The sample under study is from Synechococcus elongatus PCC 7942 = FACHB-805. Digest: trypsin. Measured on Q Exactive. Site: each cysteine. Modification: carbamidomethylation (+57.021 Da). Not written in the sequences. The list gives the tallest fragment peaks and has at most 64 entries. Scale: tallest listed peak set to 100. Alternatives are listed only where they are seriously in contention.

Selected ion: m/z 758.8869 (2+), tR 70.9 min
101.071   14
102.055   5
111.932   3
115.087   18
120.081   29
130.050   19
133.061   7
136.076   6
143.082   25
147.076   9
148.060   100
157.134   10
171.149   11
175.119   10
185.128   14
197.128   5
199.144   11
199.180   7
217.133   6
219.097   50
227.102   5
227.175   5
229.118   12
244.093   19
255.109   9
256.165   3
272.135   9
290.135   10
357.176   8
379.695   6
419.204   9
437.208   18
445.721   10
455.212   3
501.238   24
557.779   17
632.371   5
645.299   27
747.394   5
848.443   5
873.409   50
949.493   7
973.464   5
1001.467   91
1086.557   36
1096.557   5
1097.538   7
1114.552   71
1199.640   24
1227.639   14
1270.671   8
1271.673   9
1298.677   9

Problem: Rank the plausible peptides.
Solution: DRFPELDQLIAAE
Confidence: 0.99

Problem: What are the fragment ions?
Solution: 148.060: y1; 1001.467: b8; 1114.552: b9; 219.097: y2; 873.409: b7; 1086.557: a9; 120.081: F immonium; 645.299: b5; 143.082: AA internal; 501.238: b8++; 1199.640: a10; 130.050: y1-H2O; 244.093: DQ internal; 437.208: b7++; 115.087: AA-CO internal; 557.779: b9++; 1227.639: b10; 101.071: Q immonium; 185.128: IA internal; 229.118: LD internal; 290.135: y3; 157.134: IA-CO internal; 419.204: b3; 272.135: b2; 1298.677: b11; 1271.673: a11 isotope; 255.109: b2-NH3; 357.176: LDQ internal; 1270.671: a11; 199.180: LI-CO internal; 379.695: b6++; 227.102: PE internal; 227.175: LI internal; 102.055: E immonium; 455.212: PELD internal; 256.165: IAA internal

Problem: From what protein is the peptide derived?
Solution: Photosystem II protein PsbQ (Synpcc7942_1678, Q31ML1), residues 85 to 97.